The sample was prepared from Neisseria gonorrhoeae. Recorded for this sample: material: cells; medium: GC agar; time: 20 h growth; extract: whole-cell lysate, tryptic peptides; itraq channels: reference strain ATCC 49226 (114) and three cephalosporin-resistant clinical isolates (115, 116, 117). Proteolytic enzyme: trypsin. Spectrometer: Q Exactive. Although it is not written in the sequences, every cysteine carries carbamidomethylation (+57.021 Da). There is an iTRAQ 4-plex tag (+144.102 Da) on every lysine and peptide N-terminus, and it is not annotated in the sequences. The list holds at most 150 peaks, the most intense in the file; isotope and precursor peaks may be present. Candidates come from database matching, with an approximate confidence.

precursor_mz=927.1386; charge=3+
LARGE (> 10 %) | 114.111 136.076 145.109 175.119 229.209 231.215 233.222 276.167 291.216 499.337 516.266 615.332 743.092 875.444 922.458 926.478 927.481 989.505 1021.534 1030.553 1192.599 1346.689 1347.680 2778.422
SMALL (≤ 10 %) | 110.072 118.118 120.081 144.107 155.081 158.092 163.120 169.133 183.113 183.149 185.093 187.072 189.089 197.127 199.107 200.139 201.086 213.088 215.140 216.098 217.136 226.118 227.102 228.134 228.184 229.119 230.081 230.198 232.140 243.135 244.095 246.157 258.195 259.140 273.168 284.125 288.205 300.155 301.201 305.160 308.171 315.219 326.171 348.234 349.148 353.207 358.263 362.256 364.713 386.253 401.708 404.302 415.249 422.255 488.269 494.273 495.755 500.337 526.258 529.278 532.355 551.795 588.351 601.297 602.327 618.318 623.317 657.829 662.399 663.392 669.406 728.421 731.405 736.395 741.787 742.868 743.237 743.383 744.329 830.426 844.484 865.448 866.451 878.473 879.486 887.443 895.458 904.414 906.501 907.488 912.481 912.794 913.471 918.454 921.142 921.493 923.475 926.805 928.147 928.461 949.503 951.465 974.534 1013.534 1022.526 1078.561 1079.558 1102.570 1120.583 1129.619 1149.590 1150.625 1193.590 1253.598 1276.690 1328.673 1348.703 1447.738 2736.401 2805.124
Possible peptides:
* AHYVLM[Oxidation]NIETTPEVVGELETAFR (confidence 99%)
PTMs: oxidation on M6 | Calculated monoisotopic mass: 2778.4020 Da | Protein match: Small ribosomal subunit protein bS6 (rpsF, O07813) | Precursor neutral mass: 2778.394 Da | Stretches of unproven order: A1-H2, E9-T10, P12-E13, T20-F22
Marked peaks: [(110.072, "immonium H"), (114.111, "tag reporter"), (120.081, "immonium F"), (136.076, "immonium Y"), (145.109, "whole tag"), (158.092, "y1-NH3"), (175.119, "y1"), (300.155, "int TTP"), (305.160, "y2-NH3"), (308.171, "b4^2"), (326.171, "int PEV"), (353.207, "b2"), (364.713, "b5^2"), (488.269, "a3"), (494.273, "y4"), (516.266, "b3"), (551.795, "b8^2"), (615.332, "b4"), (623.317, "y5"), (657.829, "b10-H2O^2"), (728.421, "b5"), (736.395, "y6"), (830.426, "b13^2"), (865.448, "y7"), (866.451, "y7+i"), (875.444, "b6"), (887.443, "y16-NH3^2"), (921.142, "precursor-H2O^3"), (922.458, "y8"), (989.505, "b7"), (1021.534, "y9"), (1102.570, "b8"), (1120.583, "y10"), (1328.673, "y12-H2O"), (1346.689, "y12"), (1447.738, "y13")]